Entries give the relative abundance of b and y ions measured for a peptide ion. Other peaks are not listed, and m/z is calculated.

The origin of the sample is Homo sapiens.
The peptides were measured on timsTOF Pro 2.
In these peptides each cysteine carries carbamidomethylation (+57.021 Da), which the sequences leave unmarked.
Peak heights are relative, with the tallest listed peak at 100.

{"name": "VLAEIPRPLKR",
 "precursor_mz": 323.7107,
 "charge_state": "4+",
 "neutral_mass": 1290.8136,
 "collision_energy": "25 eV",
 "ms2": [[383.756,54,"y6²⁺"],[416.298,19,"y3"],[440.298,41,"y7²⁺"],[504.819,100,"y8²⁺"],[513.351,36,"y4"],[540.338,34,"y9²⁺"]]}

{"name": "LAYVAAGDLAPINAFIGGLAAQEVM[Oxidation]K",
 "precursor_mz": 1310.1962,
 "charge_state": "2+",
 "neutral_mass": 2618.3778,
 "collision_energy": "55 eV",
 "ms2": [[447.260,67,"b4"],[518.297,40,"b5"],[589.334,54,"b6"],[650.318,40,"y5"],[721.355,61,"y6"],[761.383,42,"b8"],[874.467,43,"b9"],[905.476,67,"y8"],[945.504,73,"b10"],[962.498,40,"y9"],[1019.519,50,"y10"],[1132.603,48,"y11"],[1269.684,36,"b13"],[1279.672,100,"y12"],[1350.709,7,"y13"]]}

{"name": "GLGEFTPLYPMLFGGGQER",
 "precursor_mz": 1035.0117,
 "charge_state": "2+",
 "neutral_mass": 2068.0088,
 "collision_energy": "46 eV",
 "ms2": [[357.177,27,"b4"],[489.242,47,"y4"],[504.245,9,"b5"],[603.284,36,"y6"],[605.293,100,"b6"],[702.346,40,"b7"],[750.353,24,"y7"],[815.430,28,"b8"],[863.437,32,"y8"],[978.493,31,"b9"],[1091.530,28,"y10"],[1206.586,25,"b11"],[1254.594,36,"y11"],[1367.678,27,"y12"],[1464.730,36,"y13"],[1466.739,20,"b13"],[1565.778,18,"y14"]]}

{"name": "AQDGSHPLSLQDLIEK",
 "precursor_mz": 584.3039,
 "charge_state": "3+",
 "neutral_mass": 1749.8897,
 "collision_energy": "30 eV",
 "ms2": [[315.130,16,"b3"],[389.239,30,"y3"],[429.750,21,"y7²⁺"],[502.324,23,"y4"],[578.335,33,"y10²⁺"],[596.242,17,"b6"],[617.350,39,"y5"],[646.864,18,"y11²⁺"],[690.380,13,"y12²⁺"],[718.891,21,"y13²⁺"],[745.409,26,"y6"],[776.404,100,"y14²⁺"],[806.379,11,"b8"],[840.434,10,"y15²⁺"],[858.493,10,"y7"],[893.411,12,"b9"],[945.525,25,"y8"],[1058.609,3,"y9"],[1155.662,21,"y10"]]}

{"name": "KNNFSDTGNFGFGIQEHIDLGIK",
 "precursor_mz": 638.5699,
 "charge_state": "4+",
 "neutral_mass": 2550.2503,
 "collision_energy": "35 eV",
 "ms2": [[357.188,24,"b3"],[398.240,29,"y7²⁺"],[404.185,44,"b7²⁺"],[430.302,99,"y4"],[462.761,27,"y8²⁺"],[504.257,25,"b4"],[526.790,20,"y9²⁺"],[545.329,26,"y5"],[563.252,33,"b10²⁺"],[583.332,71,"y10²⁺"],[591.289,37,"b5"],[611.843,100,"y11²⁺"],[658.413,36,"y6"],[685.377,88,"y12²⁺"],[706.315,61,"b6"],[713.888,48,"y13²⁺"],[750.349,17,"b14²⁺"],[787.422,27,"y14²⁺"],[795.472,20,"y7"],[807.363,30,"b7"],[844.444,29,"y15²⁺"],[864.385,58,"b8"],[872.954,29,"y16²⁺"],[878.900,35,"b16²⁺"],[924.515,23,"y8"],[978.428,84,"b9"],[1052.573,42,"y9"],[1125.496,16,"b10"],[1165.658,24,"y10"],[1222.679,37,"y11"],[1426.769,22,"y13"]]}

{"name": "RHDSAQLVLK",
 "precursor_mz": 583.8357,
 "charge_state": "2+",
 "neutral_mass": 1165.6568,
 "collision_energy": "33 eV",
 "ms2": [[359.265,67,"y3"],[496.226,41,"b4"],[567.263,100,"b5"],[695.322,27,"b6"],[808.406,55,"b7"],[907.474,53,"b8"],[1010.563,26,"y9"],[1020.559,44,"b9"]]}